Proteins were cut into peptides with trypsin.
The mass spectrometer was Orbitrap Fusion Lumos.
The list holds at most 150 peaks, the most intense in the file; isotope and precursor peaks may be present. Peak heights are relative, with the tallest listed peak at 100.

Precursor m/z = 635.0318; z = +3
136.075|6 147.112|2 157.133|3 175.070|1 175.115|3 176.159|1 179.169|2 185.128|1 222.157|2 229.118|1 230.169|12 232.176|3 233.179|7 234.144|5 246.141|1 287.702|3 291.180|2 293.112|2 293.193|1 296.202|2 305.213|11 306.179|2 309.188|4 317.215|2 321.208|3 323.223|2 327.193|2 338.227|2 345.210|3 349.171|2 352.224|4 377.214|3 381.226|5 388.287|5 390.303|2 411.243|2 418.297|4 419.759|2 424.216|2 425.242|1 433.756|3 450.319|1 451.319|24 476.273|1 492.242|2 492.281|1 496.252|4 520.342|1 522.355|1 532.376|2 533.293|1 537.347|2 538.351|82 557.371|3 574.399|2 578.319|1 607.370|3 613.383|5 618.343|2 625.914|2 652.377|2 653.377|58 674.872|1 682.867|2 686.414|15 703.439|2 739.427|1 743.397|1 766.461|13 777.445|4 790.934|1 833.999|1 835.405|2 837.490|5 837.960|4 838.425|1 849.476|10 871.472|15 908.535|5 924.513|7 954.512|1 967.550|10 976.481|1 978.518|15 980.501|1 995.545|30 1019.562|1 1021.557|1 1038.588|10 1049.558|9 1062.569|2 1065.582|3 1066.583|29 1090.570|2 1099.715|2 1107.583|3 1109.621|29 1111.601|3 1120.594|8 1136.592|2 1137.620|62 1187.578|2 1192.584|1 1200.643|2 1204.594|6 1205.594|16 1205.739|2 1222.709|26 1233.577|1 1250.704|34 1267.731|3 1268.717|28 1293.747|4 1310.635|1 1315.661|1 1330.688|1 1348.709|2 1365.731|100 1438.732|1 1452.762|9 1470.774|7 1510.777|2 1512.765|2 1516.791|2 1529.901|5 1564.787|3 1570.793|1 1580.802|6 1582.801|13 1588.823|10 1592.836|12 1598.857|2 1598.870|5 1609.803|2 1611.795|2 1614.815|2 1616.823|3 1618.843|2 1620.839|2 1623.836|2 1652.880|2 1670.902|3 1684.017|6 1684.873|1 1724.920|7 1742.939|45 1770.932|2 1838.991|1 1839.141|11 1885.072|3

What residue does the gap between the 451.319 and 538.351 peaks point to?
For a gap of 87.032, the match is serine (S), with residue mass 87.032.

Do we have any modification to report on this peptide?
Yes. Present: a TMTpro tag on the N-terminus, deamidation on N9 and a TMTpro tag on K11.

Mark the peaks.
ion	m/z
y1	451.319
y2	538.351
y3	653.377
y3++	327.193
y4	766.461
y5	837.490
y6	908.535
y8	1200.643
y10++	743.397
b1	418.297
b2	574.399
b2++	287.702
b3	703.439
b3++	352.224
b4++	433.756
b5	995.545
b6	1066.583
b7	1137.620
b8	1250.704
b9	1365.731
b10	1452.762
y2-H2O	520.342
y7-H2O	1019.562
b2-NH3	557.371
b3-NH3	686.414
b4-NH3	849.476
b4-NH3++	425.242
b5-NH3	978.518
b6-NH3	1049.558
b7-NH3	1120.594
b9-NH3	1348.709
a1	390.303
a5	967.550
a6	1038.588
a7	1109.621
a8	1222.709
internal AL-CO	157.133
internal AL	185.128
internal LN(deam)	229.118
internal EY	293.112
immonium Y	136.075
intact tag	305.213

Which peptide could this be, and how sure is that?
(tmtpro)-LREYEAALN(deam)SK(tmtpro), probability 99%

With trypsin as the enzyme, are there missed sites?
The chain stayed uncut after R2, which makes 1.

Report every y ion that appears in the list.
y1, y2, y3, y4, y5, y6, y8 and y10.

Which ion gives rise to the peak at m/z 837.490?
Ion y5 is the peak at m/z 837.490: the last 5 residues (ALNSK), charge 1+.